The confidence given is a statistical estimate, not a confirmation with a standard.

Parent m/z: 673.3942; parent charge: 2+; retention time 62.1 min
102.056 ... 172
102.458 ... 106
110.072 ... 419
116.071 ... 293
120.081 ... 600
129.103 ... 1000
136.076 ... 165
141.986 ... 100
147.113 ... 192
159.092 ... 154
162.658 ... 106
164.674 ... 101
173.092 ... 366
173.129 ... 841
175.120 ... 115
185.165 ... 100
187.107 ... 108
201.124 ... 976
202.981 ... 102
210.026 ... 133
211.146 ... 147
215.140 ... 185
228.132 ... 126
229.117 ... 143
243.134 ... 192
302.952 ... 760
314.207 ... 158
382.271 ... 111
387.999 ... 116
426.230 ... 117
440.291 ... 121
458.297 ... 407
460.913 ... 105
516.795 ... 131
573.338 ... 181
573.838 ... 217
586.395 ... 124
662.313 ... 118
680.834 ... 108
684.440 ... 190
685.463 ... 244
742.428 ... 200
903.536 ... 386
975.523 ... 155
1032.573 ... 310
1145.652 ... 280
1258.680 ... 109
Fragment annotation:
y1: 147.11
y4: 458.30
y5: 586.40
y6: 685.46
y8: 903.54
y9: 1032.57
y9++: 516.80
y10: 1145.65
y10++: 573.34
b2: 201.12
b3: 314.21
y1-H2O: 129.10
y4-H2O: 440.29
a2: 173.13
Imm-E: 102.06
y10++ 13C: 573.84
ID: SILESMVKPLTK
Assignment confidence: firm
Mods: none; Chemical formula: C60H108N14O18S; Calculated mass: 1344.7687 Da; Mass error: +3.8 ppm; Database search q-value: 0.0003; From protein: Zinc finger protein 462 (ZNF462, Q96JM2); Location: 227-238; Organism: Homo sapiens; Precursor neutral mass: 1344.774 Da; Stretches of unproven order: S1-I2, S5-M6, P9-T11

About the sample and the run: Taxon: Homo sapiens. Sample conditions: strain: HEK293; material: cells; extract: FLAG immunoprecipitation. The proteins underwent trypsin digestion. Instrument: Q Exactive HF; fragmentation: HCD.